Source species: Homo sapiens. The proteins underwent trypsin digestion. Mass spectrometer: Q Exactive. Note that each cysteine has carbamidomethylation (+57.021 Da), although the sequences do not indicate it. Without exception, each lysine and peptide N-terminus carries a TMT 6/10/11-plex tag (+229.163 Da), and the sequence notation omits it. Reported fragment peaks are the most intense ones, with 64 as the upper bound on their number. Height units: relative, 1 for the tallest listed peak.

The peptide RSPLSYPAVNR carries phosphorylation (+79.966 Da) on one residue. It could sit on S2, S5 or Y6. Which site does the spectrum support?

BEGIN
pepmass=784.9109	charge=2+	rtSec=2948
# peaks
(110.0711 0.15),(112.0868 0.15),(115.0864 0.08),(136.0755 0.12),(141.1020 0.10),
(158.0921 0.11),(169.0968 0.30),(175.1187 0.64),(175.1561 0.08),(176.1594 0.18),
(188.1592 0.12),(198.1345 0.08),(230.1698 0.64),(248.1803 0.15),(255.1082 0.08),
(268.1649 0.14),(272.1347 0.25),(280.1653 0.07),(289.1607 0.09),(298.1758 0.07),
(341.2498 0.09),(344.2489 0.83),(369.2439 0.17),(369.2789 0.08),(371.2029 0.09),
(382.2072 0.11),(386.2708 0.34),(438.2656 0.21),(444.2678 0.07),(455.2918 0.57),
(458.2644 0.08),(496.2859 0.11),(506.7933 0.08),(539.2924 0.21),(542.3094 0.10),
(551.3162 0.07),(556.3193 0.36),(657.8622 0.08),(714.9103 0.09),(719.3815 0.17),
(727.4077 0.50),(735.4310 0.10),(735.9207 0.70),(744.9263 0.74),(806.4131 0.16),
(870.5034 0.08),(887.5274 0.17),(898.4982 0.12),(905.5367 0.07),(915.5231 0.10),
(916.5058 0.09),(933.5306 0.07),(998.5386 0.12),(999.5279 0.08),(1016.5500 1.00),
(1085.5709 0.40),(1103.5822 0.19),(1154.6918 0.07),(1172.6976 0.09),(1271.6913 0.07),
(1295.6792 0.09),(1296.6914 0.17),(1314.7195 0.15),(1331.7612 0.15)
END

Site = S2; peptide = RS(ph)PLSYPAVNR. The signal assigned to y7 at 806.4131 and y9 at 1016.5500 is compatible with S2 and not with S5. The observation of y6 at 719.3815, y7 at 806.4131 and y9 at 1016.5500 is consistent with S2 and inconsistent with Y6.

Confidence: 0.99
Peak labels:
  112.09 immonium R-NH3
  136.08 immonium Y
  141.10 internal PA-CO
  158.09 y1-NH3
  169.10 internal PA
  175.12 y1
  230.17 cleaved tag
  268.16 internal PAV
  272.13 y2-NH3
  280.17 internal PLS-H2O
  289.16 y2
  298.18 internal PLS
  371.20 y3-NH3
  382.21 internal PAVN
  386.27 b1
  455.29 b2-H3PO4
  458.26 b6-H3PO4²⁺
  506.79 b7-H3PO4²⁺
  539.29 y5-NH3
  542.31 b8-H3PO4²⁺
  556.32 y5
  719.38 y6
  735.92 precursor-H3PO4²⁺
  806.41 y7
  915.52 b6-H3PO4
  998.54 y9-H2O
  999.53 y9-NH3
  1016.55 y9
  1085.57 y10-H3PO4